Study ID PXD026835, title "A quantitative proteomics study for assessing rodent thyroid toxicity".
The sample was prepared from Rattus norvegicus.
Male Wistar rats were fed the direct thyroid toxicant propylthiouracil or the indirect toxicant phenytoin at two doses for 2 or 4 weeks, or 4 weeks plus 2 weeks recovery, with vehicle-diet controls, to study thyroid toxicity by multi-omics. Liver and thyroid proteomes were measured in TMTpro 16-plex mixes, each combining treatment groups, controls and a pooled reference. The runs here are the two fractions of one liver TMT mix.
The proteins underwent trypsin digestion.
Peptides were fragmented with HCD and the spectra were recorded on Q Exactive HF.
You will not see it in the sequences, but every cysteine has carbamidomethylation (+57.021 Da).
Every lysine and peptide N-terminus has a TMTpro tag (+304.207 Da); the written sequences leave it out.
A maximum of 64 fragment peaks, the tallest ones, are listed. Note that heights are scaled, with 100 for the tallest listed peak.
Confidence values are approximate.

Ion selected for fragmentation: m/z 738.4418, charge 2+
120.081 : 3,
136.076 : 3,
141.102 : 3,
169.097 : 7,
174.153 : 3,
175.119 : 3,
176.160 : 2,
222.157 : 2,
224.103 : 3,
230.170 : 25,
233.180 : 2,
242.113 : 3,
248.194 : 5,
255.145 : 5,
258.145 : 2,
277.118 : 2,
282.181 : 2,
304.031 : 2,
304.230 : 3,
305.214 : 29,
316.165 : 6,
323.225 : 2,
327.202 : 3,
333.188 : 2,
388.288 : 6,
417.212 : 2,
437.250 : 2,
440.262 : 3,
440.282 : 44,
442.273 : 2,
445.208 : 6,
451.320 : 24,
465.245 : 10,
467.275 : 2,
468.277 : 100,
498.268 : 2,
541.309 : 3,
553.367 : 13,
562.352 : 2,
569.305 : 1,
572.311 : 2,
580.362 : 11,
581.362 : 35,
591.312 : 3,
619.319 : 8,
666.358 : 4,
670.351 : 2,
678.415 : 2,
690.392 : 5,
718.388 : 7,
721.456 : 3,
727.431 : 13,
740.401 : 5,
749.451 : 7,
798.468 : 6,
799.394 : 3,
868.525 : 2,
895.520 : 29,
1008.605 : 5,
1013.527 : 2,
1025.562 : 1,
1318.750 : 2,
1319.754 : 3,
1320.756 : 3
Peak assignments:
ion	m/z
y1 +K	451.320
y2 +E	580.362
y3 +F	727.431
y4 +A	798.468
y5 +P	895.520
y6 +L	1008.605
b1 +Y	468.277
b2 +L	581.362
b3 +P	678.415
b4 +A	749.451
b6 +FE	1025.562
y2-H2O	562.352
a1	440.282
a2	553.367
a4	721.456
internal PA-CO	141.102
internal PA	169.097
internal FE	277.118
internal LPA	282.181
internal PAF	316.165
internal PAFE	445.208
immonium F	120.081
immonium Y	136.076
tag ion	305.214
Leading candidate: YLPAFEK (prob. 0.99)
PTMs: only the fixed ones | Elemental formula: C59[13C]14H112N10[15N]4O17 | Intensity explained: 71% | Backbone bonds with an ion: 6 of 6
Apparently also in the isolation window: CPGVPSGLETLEETPAPR (3+, m/z 738.72): y1 175.119, y4 440.262, y5 541.309, b3 619.319, y6 670.351, b4 718.388, y7 799.394, y9 1013.527